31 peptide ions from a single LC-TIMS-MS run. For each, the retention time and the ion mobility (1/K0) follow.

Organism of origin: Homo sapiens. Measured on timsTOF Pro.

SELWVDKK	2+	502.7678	26.5	0.838
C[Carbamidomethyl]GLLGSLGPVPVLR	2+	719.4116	84.5	0.992
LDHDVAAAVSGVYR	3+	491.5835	47.5	0.795
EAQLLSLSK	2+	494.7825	45.5	0.826
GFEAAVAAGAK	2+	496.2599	34.5	0.857
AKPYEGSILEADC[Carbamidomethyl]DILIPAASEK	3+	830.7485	73.6	0.970
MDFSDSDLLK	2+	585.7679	61.7	0.917
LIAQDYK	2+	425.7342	25.0	0.780
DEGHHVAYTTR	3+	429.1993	11.6	0.789
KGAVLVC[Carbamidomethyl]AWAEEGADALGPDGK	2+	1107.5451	67.4	1.224
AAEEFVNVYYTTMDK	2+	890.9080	67.5	1.112
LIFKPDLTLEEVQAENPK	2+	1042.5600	70.5	1.219
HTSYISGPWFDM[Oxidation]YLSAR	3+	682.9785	74.6	0.893
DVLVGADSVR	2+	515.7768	41.7	0.879
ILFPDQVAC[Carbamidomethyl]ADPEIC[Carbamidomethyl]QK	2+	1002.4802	68.5	1.175
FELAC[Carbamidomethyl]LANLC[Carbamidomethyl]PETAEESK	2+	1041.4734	79.2	1.189
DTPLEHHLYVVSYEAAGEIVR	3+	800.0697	75.5	0.942
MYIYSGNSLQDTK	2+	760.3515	46.3	1.024
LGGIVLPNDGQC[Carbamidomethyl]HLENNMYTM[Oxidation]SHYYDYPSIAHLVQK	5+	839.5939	75.3	1.036
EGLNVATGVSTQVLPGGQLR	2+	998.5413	69.2	1.167
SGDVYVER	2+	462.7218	21.4	0.812
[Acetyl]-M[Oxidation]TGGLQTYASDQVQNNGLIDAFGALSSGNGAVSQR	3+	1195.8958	80.1	1.127
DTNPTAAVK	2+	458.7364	21.1	0.778
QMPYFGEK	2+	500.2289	40.8	0.847
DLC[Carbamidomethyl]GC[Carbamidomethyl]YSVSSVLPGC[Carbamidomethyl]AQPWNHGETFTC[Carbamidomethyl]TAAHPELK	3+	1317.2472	74.1	1.248
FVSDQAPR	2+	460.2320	23.1	0.797
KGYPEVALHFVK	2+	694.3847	45.7	1.020
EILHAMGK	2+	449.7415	24.7	0.822
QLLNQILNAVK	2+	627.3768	79.2	0.964
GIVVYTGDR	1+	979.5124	35.6	1.309
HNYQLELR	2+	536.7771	30.9	0.880